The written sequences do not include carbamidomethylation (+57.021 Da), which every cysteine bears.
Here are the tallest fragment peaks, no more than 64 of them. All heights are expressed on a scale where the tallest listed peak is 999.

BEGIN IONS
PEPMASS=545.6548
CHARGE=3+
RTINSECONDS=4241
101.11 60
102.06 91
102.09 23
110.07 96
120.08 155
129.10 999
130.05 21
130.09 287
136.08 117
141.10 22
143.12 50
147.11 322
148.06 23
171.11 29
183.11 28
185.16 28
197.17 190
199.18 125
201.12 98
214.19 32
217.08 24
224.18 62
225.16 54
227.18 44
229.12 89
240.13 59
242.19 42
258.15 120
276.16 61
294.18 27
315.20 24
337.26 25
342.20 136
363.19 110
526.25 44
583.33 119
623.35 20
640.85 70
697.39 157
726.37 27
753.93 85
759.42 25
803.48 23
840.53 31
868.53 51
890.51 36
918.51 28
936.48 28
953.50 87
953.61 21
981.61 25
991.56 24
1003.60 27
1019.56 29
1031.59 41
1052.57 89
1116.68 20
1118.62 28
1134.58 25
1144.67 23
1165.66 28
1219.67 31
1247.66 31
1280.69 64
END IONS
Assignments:
ion	m/z
y1-H2O	129.10
y1	147.11
y1-NH3	130.09
y12++	697.39
internal LLD	342.20
internal LL-CO	199.18
y2-H2O	258.15
y10++	583.33
imm Y	136.08
y3	363.19
internal SL	201.12
imm E	102.06
y9	1052.57
internal LD	229.12
y8	953.50
y13++	753.93
y11++	640.85
y11	1280.69
b2-H2O	224.18
y2	276.16
a1	101.11
b2-NH3	225.16
internal VA-CO	143.12
internal LL	227.18
y4	526.25
b2	242.19
a2	214.19
internal VA	171.11
y10	1165.66
y8-NH3	936.48
internal SL-H2O	183.11
y6	726.37
b3-H2O	337.26
internal SE	217.08
Sequence: KLLDIVARSLYSEK 99%
Modifications: none; Theoretical neutral mass: 1633.9403 Da; Precursor error: +1.4 ppm; Bond coverage: 11 of 13; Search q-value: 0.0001; Species: Mus musculus; Measured neutral mass: 1633.943 Da; Order not fixed by the main ion series: A7-R8, S9-L10

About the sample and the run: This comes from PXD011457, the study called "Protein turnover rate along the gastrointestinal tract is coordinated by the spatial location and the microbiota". Biological source: Mus musculus. Recorded for this sample: fraction: SAX fraction pH 3. Proteolysis was carried out with trypsin. Acquired with HCD fragmentation.